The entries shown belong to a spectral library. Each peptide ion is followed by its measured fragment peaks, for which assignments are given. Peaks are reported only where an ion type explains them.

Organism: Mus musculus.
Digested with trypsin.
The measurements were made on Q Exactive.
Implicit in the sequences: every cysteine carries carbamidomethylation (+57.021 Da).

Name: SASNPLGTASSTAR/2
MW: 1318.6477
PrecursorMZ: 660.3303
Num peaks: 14
131.082 7 a2
159.077 19 b2
175.119 4 y1
202.083 4 int(SN)
228.099 4 b3-H2O
246.108 4 b3
342.143 6 b4-H2O
480.761 21 y10++
521.270 16 y5
592.306 21 y6
693.357 13 y7
750.375 81 y8
863.460 21 y9
960.514 100 y10
Conf.: 99%

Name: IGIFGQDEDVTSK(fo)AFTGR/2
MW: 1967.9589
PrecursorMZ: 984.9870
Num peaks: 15
245.077 39 int(DE)
284.197 14 b3
333.188 12 y3
480.256 19 y4
551.294 21 y5
707.381 14 y6
794.415 46 y7
895.460 100 y8
994.531 45 y9
1109.553 46 y10
1238.602 57 y11
1353.635 100 y12
1464.676 16 y13-NH3
1538.695 76 y14
1685.764 17 y15
Conf.: 90%

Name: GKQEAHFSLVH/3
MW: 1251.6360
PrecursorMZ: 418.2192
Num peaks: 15
156.077 100 y1
169.098 10 b2-NH3
185.165 2 int(LV-CO)
186.124 14 b2
209.104 4 int(AH)
213.160 4 int(LV)
237.135 5 y2-H2O
255.145 18 y2
258.109 3 int(QE)
326.165 3 b6++
329.145 3 int(QEA)
370.198 5 y6++
455.262 12 y4
602.330 15 y5
651.321 5 b6
Conf.: 99%